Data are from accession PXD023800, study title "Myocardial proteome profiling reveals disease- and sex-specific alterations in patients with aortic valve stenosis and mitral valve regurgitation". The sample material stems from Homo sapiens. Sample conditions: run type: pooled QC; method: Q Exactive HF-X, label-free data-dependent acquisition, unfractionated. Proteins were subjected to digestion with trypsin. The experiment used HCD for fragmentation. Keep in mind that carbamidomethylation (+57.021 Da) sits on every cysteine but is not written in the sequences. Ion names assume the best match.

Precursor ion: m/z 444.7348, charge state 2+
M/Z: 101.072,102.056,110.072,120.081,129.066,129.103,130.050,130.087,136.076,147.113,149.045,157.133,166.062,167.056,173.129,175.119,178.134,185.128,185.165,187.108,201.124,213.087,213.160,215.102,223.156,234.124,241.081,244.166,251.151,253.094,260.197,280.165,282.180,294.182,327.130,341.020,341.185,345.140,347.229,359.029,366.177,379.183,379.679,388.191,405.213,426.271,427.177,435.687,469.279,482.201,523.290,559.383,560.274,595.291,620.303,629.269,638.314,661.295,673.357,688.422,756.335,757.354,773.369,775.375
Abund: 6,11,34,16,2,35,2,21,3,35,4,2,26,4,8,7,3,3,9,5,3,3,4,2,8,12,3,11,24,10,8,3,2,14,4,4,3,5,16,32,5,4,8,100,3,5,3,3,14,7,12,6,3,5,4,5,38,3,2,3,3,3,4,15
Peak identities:
101.072 immonium Q
110.072 immonium H
120.081 immonium F
129.103 y1-H2O
130.087 y1-NH3
147.113 y1
223.156 a2
251.151 b2
253.094 internal HD
294.182 y2
327.130 internal DTQ-H2O
345.140 internal DTQ
366.177 b3
379.183 y6-H2O 2+
379.679 y6-NH3 2+
388.191 y6 2+
405.213 y3-NH3
482.201 internal HDTQ
523.290 y4
620.303 y5-H2O
638.314 y5
775.375 y6
Proposed sequence: IHDTQFK [99%]
Molecular formula: C40H61N11O12
Theoretical neutral mass: 887.4501 Da
Cleavages seen: 5 of 6
Species: Homo sapiens
Order taken from the database: T4-Q5